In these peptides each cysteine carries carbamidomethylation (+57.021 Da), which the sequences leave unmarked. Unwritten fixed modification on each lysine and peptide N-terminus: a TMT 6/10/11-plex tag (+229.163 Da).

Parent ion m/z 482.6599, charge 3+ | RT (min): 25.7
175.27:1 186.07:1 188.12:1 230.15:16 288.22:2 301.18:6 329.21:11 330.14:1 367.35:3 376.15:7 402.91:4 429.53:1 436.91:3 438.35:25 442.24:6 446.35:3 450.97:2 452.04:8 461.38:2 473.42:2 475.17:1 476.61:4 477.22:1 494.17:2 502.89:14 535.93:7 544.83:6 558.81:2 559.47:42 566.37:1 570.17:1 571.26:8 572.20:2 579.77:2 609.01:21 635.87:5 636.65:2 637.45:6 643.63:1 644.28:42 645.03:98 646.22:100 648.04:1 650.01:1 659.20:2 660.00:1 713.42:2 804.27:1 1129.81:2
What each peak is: 376.15 is y1 +K | 402.91 is y3^2+ +AK | 438.35 is y4^2+ +A | 502.89 is y5^2+ +E | 559.47 is y6^2+ +I | 329.21 is b1 +V | 442.24 is b2 +I | 571.26 is b3 +E | 535.93 is b6^2+ +AAK | 301.18 is a1 | 476.61 is p-H2O^3+ | 572.20 is b3 isotope
Peptide candidates:
1. VIEAAKK [firm]
Elemental formula: C58[13C]12H123N12[15N]3O16
Theoretical neutral mass: 1444.9586 Da
Backbone bonds with an ion: 5 of 6
Protein's organism: Mus musculus
Measured neutral mass: 1444.958 Da

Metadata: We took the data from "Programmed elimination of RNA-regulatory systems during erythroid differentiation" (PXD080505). The study covers Homo sapiens and Mus musculus. The sample: material: sorted blood reticulocytes; method: TMT multiplexed, SPS-MS3 with FAIMS; fraction: BPRP fraction 02. Proteins were subjected to digestion with trypsin. Ions fragmented via CID. Fragment tolerance: 0.5 m/z.